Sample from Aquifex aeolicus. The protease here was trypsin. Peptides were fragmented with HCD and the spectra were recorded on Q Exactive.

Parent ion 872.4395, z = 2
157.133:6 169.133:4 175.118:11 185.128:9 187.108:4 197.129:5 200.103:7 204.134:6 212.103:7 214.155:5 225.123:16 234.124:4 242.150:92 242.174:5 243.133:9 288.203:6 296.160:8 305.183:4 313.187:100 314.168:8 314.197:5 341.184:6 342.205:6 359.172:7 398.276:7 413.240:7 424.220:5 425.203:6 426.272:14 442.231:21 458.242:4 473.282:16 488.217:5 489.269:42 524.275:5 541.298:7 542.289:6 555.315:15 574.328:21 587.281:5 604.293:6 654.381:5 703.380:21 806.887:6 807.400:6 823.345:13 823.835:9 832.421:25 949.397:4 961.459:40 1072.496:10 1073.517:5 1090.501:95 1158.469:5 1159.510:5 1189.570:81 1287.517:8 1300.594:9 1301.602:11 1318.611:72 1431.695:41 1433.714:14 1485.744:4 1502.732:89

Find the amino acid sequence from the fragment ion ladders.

With m/z 872.4395 and charge 2+, the precursor has a neutral mass of 1742.864 Da.

y-ion ladder, read starting at the C-terminus, from H2O plus a proton (19.018):
y1 175.118: +156.100 = R
y2 288.203: +113.085 = L/I
y4 473.282: +185.079 = tentatively A + N, or G + Q, order unknown
y5 574.328: +101.046 = T
y7 832.421: +258.093 = tentatively E + E
y8 961.459: +129.038 = E
y9 1090.501: +129.042 = E
y10 1189.570: +99.069 = V
y11 1318.611: +129.041 = E
y12 1431.695: +113.084 = L/I
y13 1502.732: +71.037 = A
Step from the last y ion to MH+: 241.14 = tentatively L/I + Q, order unknown

b ions read from the N-terminal end; the starting point is a proton (1.007):
b2 242.150: +241.143 = tentatively L/I + Q, order unknown
b3 313.187: +71.037 = A
b4 426.272: +113.085 = L/I
b5 555.315: +129.043 = E
b6 654.381: +99.066 = V

These steps get as far as (241.143 Da)ALEVEE(258.093 Da)T(185.079 Da)LR, leaving the gaps open. L is written for L/I.

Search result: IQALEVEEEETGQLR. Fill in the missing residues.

241.143 Da is IQ, whose residues add up to 241.143.
258.093 Da is EE, whose residues add up to 258.085.
185.079 Da is GQ, whose residues add up to 185.080.
Total: 1742.869 Da calculated, 1742.864 Da from the precursor.

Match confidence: high
Peak identities: b3 at 313.187; y9 at 1090.501; b2 at 242.150; y13 at 1502.732; y10 at 1189.570; y11 at 1318.611; y12 at 1431.695; y8 at 961.459; y7 at 832.421; int(QALE) at 442.231; y5 at 574.328; y4 at 473.282; b2-NH3 at 225.123; b5 at 555.315; b4 at 426.272; y11-H2O 13C at 1301.602; y1 at 175.118; y9-H2O at 1072.496; int(LE) at 243.133; y11-H2O at 1300.594; int(AL) at 185.128; b3-NH3 at 296.160; int(ALE) at 314.168; int(ALEV) at 413.240; int(QA) at 200.103; a4 at 398.276; y2 at 288.203; int(AL-CO) at 157.133; y14-H2O++ at 806.887; a2 at 214.155; b6 at 654.381